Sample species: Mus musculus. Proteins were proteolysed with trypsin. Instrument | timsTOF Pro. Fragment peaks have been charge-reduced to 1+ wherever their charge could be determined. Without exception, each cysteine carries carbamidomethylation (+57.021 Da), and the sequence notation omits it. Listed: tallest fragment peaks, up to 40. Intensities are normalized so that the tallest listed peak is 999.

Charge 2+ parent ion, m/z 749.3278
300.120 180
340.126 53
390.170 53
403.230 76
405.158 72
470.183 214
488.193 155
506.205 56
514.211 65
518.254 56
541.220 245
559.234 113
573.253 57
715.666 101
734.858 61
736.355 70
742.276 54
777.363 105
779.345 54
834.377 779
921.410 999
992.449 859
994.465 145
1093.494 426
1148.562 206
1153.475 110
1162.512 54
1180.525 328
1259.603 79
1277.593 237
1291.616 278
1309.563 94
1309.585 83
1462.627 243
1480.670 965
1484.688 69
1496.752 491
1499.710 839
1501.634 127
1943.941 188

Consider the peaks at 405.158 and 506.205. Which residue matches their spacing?
It works out to 101.047, which fits threonine (T) (residue mass 101.048).

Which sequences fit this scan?
STESTASGMQDEVR
Match probability: 99%

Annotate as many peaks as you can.
921.410: y8, 992.449: y9, 834.377: y7, 1093.494: y10, 1180.525: y11, 300.120: b3-H2O, 488.193: b5-H2O, 559.234: b6-H2O, 777.363: y6, 1309.563: y12, 403.230: y3, 405.158: b4, 506.205: b5, 518.254: y4, 1162.512: y11-H2O

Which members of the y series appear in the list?
y3, y4, y6, y7, y8, y9, y10, y11 and y12.

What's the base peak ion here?
At m/z 921.410: y8, corresponding to the last 8 residues (SGMQDEVR), charge 1+.

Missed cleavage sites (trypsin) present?
It has none.